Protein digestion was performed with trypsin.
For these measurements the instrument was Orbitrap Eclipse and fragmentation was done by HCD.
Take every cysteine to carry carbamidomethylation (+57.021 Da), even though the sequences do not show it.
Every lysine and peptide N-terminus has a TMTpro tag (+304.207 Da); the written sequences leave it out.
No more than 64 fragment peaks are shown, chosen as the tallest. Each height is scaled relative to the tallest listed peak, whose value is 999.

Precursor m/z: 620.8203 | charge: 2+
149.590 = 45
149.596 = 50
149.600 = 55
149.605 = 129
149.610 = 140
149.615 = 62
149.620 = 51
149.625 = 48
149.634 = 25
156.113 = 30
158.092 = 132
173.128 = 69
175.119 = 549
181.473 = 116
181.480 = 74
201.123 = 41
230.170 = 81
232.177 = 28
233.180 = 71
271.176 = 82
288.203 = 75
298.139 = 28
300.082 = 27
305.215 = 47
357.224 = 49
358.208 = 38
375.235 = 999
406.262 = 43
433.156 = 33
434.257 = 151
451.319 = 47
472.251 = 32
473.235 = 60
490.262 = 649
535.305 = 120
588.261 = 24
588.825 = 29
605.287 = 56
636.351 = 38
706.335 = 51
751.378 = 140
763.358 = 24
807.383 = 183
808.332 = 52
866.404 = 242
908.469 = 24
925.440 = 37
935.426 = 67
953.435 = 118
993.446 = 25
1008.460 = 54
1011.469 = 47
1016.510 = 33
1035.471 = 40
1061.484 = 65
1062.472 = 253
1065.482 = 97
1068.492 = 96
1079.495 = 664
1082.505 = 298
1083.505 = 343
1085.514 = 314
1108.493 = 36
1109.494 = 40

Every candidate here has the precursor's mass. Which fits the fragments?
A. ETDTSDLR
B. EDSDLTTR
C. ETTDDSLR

ETTDDSLR, option C. Matched b and y fragment ions: 9 for A, 3 for B and 13 for C.

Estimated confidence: high, 99%
Peak assignments:
  175.119 y1
  288.203 y2
  375.235 y3
  490.262 y4
  605.287 y5
  706.335 y6
  807.383 y7
  434.257 b1
  535.305 b2
  636.351 b3
  751.378 b4
  866.404 b5
  953.435 b6
  158.092 y1-NH3
  271.176 y2-NH3
  357.224 y3-H2O
  358.208 y3-NH3
  472.251 y4-H2O
  473.235 y4-NH3
  588.261 y5-NH3
  935.426 b6-H2O
  406.262 a1
  925.440 a6
  173.128 int SL-CO
  201.123 int SL
  433.156 int TTDD
  305.215 tag ion